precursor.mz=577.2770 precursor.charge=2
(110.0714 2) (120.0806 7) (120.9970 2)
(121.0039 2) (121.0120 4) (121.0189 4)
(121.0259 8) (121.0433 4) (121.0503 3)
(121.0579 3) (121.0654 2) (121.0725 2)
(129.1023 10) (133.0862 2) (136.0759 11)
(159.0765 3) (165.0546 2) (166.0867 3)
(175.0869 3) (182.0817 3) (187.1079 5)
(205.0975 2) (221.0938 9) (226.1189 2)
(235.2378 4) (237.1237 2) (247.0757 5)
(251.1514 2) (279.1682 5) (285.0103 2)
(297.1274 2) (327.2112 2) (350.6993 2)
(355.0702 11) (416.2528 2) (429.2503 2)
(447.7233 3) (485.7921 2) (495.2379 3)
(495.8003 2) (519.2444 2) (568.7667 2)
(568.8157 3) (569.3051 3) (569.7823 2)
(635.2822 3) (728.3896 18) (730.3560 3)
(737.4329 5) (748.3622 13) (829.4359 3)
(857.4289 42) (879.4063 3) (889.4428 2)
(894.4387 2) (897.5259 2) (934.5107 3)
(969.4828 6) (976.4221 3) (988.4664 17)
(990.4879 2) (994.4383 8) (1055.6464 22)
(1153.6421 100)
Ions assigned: y1 166.0867 | y2 297.1274 | y7 889.4428 | y8 990.4879 | b6 728.3896 | b7 857.4289 | b8 988.4664 | a2 237.1237 | a7 829.4359 | precursor-17(2+) 568.7667 | imm. H 110.0714 | imm. F 120.0806 | imm. Y 136.0759
Proposed sequence: YTARVHEMF - 0.99
Modified residues: none | Calculated monoisotopic mass: 1152.5386 Da | Precursor error: +0.7 ppm | Explained intensity: 27% | Protein match: ATP-binding cassette sub-family D member 1 (ABCD1, P33897) | Protein positions: 415-423 | Taxon: Homo sapiens | Precursor neutral mass: 1152.539 Da

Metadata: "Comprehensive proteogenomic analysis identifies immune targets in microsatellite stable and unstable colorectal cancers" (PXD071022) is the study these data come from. Organism: Homo sapiens. Sample conditions: material: primary tumor tissue (colon); clinical group: colorectal adenocarcinoma; extract: HLA class I peptides (W6/32 immunoprecipitation). The spectra come from peptides that were not subjected to protease digestion. Mass spectrometer used: Orbitrap Ascend.